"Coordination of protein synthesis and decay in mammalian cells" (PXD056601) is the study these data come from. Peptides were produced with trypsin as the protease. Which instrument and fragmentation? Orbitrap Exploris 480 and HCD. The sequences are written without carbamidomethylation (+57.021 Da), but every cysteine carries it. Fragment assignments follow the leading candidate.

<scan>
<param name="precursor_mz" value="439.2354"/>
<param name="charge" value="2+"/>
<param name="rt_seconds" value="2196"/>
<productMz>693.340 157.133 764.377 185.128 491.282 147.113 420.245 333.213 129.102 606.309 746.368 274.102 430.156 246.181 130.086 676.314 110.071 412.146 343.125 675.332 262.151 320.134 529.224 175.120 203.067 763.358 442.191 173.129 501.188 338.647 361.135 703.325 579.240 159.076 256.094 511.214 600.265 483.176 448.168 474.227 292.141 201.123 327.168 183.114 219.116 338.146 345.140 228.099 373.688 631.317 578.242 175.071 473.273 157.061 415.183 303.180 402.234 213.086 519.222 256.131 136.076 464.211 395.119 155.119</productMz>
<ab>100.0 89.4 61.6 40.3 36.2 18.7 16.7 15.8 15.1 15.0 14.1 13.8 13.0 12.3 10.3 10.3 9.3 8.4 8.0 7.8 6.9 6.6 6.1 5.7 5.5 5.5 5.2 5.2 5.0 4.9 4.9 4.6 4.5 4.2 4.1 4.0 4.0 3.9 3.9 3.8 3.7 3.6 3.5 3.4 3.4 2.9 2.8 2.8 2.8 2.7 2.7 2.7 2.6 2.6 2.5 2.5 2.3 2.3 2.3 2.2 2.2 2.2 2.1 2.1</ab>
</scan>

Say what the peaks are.
147.113: y1 +K | 246.181: y2 +V | 333.213: y3 +S | 420.245: y4 +S | 491.282: y5 +A | 606.309: y6 +D | 693.340: y7 +S | 764.377: y8 +A | 185.128: b2 +LA | 129.102: y1-H2O | 130.086: y1-NH3 | 402.234: y4-H2O | 473.273: y5-H2O | 675.332: y7-H2O | 676.314: y7-NH3 | 746.368: y8-H2O | 373.688: y8-H2O++ | 157.133: a2 | 157.061: internal-SS-H2O | 159.076: internal-AS | 175.071: internal-SS | 203.067: internal-SD | 256.094: internal-ASD-H2O | 274.102: internal-ASD | 345.140: internal-ASDA | 361.135: internal-SDAS

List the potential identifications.
LASDASSVK
Estimated probability: 99%

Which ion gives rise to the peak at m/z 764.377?
Peak m/z 764.377 -> y8: the last 8 residues (ASDASSVK), charge 1+.

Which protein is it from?
ATP-dependent translocase ABCB1 (Abcb1b, P06795), residues 816 to 824.

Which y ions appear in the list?
y1, y2, y3, y4, y5, y6, y7 and y8.

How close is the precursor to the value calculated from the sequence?
The m/z calculates to 439.2349, so the error is +1.1 ppm.